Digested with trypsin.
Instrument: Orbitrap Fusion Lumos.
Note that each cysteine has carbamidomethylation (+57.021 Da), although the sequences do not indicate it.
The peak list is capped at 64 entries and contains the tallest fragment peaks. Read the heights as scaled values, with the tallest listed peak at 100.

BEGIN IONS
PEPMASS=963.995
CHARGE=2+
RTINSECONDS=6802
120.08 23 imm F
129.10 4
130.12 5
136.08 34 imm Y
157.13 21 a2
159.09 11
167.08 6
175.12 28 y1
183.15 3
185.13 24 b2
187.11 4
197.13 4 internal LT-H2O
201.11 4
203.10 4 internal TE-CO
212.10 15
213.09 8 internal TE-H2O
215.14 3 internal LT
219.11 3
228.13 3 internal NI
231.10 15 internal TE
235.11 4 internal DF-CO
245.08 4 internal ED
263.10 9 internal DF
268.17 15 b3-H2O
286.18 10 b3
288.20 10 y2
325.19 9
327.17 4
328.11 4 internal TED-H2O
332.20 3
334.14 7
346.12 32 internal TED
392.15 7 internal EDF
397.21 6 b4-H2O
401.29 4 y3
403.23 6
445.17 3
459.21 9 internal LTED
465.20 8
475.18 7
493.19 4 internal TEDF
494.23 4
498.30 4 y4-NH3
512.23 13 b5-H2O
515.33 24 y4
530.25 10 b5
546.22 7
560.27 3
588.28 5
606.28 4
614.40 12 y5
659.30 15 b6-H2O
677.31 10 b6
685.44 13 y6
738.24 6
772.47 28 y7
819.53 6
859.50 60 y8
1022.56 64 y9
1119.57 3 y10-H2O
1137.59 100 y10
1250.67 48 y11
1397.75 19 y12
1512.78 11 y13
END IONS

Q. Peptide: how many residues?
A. 17 residues.

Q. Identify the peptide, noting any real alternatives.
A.
1) ALTEDFIDYSSAVNIIR	high

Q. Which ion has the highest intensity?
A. m/z: 1137.59 | Ion: y10 | Description: the last 10 residues (DYSSAVNIIR), charge 1+

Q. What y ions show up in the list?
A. y1, y2, y3, y4, y5, y6, y7, y8, y9, y10, y11, y12 and y13.